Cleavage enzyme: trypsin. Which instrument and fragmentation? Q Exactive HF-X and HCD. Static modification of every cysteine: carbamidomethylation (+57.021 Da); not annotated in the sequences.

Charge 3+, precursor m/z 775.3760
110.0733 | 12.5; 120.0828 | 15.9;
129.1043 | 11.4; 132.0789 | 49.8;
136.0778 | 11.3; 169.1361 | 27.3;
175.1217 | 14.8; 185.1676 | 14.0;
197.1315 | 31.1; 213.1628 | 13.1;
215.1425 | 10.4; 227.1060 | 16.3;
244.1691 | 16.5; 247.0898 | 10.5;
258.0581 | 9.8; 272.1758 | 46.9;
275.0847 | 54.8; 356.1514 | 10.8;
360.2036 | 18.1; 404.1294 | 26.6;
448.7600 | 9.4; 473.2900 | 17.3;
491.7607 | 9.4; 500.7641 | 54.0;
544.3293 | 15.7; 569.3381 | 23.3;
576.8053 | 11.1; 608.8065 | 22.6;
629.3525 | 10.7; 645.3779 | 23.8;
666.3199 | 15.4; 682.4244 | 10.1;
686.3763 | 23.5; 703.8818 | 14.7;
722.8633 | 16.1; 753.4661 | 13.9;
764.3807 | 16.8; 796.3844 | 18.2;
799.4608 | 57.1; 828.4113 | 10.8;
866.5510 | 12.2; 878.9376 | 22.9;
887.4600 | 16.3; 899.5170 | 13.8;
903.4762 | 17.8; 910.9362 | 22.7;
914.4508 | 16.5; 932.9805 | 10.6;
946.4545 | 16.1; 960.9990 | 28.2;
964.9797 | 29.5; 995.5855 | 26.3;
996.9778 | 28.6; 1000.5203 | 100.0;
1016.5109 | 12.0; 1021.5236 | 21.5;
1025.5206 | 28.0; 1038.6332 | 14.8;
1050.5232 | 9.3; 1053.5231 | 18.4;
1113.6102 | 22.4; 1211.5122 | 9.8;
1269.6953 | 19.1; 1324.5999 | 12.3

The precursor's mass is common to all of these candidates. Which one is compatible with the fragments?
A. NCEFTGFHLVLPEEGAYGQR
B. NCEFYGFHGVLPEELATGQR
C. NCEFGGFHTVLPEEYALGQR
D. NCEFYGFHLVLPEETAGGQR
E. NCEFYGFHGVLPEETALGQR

It is E, NCEFYGFHGVLPEETALGQR.

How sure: 0.99
Fragment matches:
1000.52: y9
275.08: b2
500.76: y9(2+)
961.00: y17(2+)
1025.52: y18(2+)
404.13: b3
645.38: y6
1113.61: y10
1269.70: y12
360.20: y3
473.29: y4
227.11: int PE
887.46: y16(2+)
120.08: imm F
544.33: y5
175.12: y1
703.88: y13(2+)
185.17: int VL-CO
213.16: int VL
110.07: imm H
1324.60: b11
1016.51: y18-H2O(2+)
136.08: imm Y
356.15: int PEE
247.09: a2
258.06: b2-NH3
1211.51: b10
491.76: y9-H2O(2+)